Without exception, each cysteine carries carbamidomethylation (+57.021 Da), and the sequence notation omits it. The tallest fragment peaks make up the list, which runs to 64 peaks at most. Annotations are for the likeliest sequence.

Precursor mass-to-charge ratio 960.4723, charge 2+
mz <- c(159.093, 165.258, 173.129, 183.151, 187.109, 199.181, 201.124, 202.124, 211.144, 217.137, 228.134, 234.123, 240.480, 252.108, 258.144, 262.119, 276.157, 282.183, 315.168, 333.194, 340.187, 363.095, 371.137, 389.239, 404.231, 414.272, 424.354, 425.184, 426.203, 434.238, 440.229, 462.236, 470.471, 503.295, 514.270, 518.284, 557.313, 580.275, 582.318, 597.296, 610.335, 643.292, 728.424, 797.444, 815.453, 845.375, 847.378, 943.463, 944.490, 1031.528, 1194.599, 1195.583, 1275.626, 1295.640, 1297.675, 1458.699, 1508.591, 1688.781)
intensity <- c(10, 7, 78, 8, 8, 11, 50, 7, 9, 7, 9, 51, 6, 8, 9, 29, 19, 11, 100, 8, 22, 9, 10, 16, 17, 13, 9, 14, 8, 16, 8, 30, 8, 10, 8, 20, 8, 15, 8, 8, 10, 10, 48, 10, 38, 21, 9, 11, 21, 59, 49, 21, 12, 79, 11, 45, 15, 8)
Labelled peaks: a2 173.129; int PL-28 183.151; b2 201.124; b2 iso1 202.124; int PL 211.144; int IN 228.134; int NF-28 234.123; y2-18 258.144; int NF 262.119; y2 276.157; b3 315.168; int PLE 340.187; y3 389.239; int NFY 425.184; a4 434.238; b4 462.236; y4 518.284; int PLEIE 582.318; y6 728.424; y7-18 797.444; y7 815.453; y8 944.490; y9 1031.528; y10 1194.599; y11 1295.640; y12 1458.699
Call: SINFYTYSESPLEIEK (prob. 0.99)
Modified residues: none; Formula: C88H130N18O30; Bond coverage: 12 of 15; Precursor neutral mass: 1918.930 Da; Order not shown by the fragments: S1-I2, P11-L12, E15-K16

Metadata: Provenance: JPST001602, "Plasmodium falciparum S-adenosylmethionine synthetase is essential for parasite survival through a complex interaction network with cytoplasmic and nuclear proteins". Protein cleavage by trypsin. How were the ions fragmented? By HCD.